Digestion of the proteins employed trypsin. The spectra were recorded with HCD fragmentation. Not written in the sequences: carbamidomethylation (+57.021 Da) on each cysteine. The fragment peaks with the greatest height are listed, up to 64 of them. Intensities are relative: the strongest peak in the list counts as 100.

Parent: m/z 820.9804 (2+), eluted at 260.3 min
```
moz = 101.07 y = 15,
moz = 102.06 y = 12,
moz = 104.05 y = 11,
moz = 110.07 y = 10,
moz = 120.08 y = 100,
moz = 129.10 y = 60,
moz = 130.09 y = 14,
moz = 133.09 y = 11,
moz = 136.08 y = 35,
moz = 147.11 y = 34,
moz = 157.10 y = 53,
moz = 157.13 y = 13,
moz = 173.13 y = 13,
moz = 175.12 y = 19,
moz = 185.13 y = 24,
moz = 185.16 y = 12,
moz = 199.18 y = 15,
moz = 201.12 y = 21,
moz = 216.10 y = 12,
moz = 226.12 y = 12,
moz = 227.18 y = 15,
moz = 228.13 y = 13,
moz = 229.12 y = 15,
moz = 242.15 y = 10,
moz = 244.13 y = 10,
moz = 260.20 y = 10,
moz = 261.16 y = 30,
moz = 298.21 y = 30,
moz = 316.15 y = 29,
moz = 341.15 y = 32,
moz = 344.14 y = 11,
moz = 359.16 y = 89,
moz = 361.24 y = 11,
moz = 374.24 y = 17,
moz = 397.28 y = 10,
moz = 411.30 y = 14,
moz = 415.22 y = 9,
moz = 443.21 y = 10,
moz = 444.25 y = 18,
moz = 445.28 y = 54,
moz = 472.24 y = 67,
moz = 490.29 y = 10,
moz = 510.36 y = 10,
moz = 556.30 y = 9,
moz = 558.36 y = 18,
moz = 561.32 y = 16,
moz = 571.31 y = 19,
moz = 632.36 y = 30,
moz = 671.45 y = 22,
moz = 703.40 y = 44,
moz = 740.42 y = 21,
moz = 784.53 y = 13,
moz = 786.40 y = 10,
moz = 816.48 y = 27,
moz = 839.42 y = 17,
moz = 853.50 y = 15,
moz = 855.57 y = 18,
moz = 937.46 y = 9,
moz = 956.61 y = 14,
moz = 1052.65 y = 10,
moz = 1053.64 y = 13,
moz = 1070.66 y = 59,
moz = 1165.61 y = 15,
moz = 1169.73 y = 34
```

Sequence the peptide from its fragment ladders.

The neutral mass of the precursor (m/z 820.9804, 2+) is 1639.946 Da.

y ions read from the C-terminal end; the starting point is water plus a proton (19.018):
y1 147.11: +128.09 = K
y2 261.16: +114.05 = N
y3 374.24: +113.08 = L/I
y4 445.28: +71.04 = A
y5 558.36: +113.08 = L/I
y6 671.45: +113.09 = L/I
y7 784.53: +113.08 = L/I
y8 855.57: +71.04 = A
y9 956.61: +101.04 = T
y10 1070.66: +114.05 = N
y11 1169.73: +99.07 = V
Going from the last y ion to the whole peptide (MH+): 471.22 = a gap of unknown composition

b series, N-terminal residue first, counted from a proton (1.007):
b? 157.10: +156.09 = a gap consistent with R, or G + V
b? 244.13: +87.03 = S
b? 359.16: +115.03 = D
b? 472.24: +113.08 = L/I
b? 571.31: +99.07 = V
b? 786.40: +215.09 = a gap consistent with N + T, or Q + S

What the steps support is (156.09 Da)SDLVNTALLLALNK; they leave the rest open. L = Leu or Ile.

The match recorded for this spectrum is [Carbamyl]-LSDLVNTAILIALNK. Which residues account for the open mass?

The gap of 156.09 is [Carbamyl]-L, calculated 156.090.
Peptide mass: 1639.951 Da (calculated).

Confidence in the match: almost certain
Ion assignments: 147.11 [y1] | 261.16 [y2] | 374.24 [y3] | 445.28 [y4] | 558.36 [y5] | 671.45 [y6] | 784.53 [y7] | 855.57 [y8] | 956.61 [y9] | 1070.66 [y10] | 1169.73 [y11] | 157.10 [b1] | 244.13 [b2] | 359.16 [b3] | 472.24 [b4] | 571.31 [b5] | 786.40 [b7] | 130.09 [y1-NH3] | 1052.65 [y10-H2O] | 226.12 [b2-H2O] | 341.15 [b3-H2O] | 839.42 [b8-H2O] | 129.10 [a1] | 444.25 [a4] | 157.13 [int(AI-CO)] | 185.13 [int(AI)] | 199.18 [int(IL-CO)] | 201.12 [int(DL-CO)] | 216.10 [int(NT)] | 227.18 [int(IL)] | 228.13 [int(LN)] | 229.12 [int(DL)] | 298.21 [int(AIL)] | 316.15 [int(SDL)] | 411.30 [int(AILI)] | 415.22 [int(SDLV)]